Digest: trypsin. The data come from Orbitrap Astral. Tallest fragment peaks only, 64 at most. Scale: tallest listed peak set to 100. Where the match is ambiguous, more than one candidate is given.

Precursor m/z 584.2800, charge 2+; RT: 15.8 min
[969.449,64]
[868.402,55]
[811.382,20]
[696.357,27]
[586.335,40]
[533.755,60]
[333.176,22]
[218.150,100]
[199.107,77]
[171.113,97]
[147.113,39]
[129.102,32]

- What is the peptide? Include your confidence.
  TPTGDLSYDAK
P(correct): 99%

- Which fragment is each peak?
  * 147.113 = y1
* 218.150 = y2
* 333.176 = y3
* 696.357 = y6
* 811.382 = y7
* 868.402 = y8
* 969.449 = y9
* 533.755 = y10^2
* 199.107 = b2
* 129.102 = y1-18
* 171.113 = a2

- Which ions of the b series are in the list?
  b2.